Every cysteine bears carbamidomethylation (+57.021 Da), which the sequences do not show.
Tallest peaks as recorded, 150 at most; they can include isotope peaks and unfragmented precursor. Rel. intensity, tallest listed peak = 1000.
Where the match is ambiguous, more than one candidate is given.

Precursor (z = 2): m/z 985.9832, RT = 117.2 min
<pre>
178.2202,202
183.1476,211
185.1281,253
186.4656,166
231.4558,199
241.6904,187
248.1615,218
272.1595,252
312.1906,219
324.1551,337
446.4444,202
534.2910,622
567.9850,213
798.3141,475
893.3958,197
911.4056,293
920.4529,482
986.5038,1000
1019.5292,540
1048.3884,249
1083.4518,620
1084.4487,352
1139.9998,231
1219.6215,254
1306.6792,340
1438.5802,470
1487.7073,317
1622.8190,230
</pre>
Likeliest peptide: LASMDFSTVVSEEDLVTK
Certainty: very likely, 90%
Modifications: none; Elemental formula: C85H139N19O32S; Monoisotopic mass: 1969.9554 Da; Cleavages seen: 7 of 17; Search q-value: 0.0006; Species: Homo sapiens; Specificity: one end was not made by the enzyme
Fragment assignments: 185.13 [b2], 248.16 [y2], 272.16 [b3], 920.45 [y8], 1019.53 [y9], 1219.62 [y11], 1306.68 [y12]

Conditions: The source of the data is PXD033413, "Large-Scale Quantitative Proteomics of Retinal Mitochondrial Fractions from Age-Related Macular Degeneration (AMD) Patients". This sample is of Homo sapiens origin. Sample details: material: retinal pigment epithelium, organelle-enriched fraction; clinical group: no AMD (Minnesota Grading System stage 1). The protease used was trypsin. The experiment used Orbitrap Fusion Lumos as its mass spectrometer.